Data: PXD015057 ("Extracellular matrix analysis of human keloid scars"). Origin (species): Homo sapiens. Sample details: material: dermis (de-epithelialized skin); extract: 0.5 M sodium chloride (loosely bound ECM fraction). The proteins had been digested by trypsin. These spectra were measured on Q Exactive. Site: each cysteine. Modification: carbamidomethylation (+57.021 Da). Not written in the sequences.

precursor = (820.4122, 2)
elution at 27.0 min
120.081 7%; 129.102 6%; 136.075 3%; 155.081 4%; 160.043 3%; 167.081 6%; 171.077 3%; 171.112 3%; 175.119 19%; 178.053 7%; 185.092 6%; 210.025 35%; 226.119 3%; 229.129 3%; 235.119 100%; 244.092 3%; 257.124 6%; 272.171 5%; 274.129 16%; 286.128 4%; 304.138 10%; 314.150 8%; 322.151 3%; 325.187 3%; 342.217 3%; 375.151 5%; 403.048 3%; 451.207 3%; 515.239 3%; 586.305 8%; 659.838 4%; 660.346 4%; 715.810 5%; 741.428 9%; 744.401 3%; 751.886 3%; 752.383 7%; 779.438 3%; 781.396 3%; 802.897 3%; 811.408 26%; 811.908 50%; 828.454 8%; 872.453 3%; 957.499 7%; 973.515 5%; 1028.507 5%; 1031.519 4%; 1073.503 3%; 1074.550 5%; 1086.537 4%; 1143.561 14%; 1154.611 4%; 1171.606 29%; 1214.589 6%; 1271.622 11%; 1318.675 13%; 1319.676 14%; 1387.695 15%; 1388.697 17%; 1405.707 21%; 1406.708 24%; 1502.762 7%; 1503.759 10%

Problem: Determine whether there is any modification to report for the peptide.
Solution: None to report.

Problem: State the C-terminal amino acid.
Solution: It is arginine (R).

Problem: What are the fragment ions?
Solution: F immonium (120.08) | internal-PS-H2O (167.08) | y1 (175.12) | internal-PS (185.09) | internal-QQ-CO (229.13) | b2 (235.12) | internal-QQ (257.12) | b3-H2O (304.14) | b3 (322.15) | b4-H2O (451.21) | y10++ (586.31) | y11++ (659.84) | y6 (744.40) | y13++ (751.89) | p-H2O++ (811.41) | p-NH3++ (811.91) | y7 (872.45) | y8 (973.52) | y9 (1074.55) | y10 (1171.61) | y11 (1318.68) | y11 isotope (1319.68) | y12-H2O (1387.70) | y12-H2O isotope (1388.70) | y12 (1405.71) | y12 isotope (1406.71) | y13 (1502.76) | y13 isotope (1503.76)

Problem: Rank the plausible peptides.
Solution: HPSFPTTQQLNVDR [99%]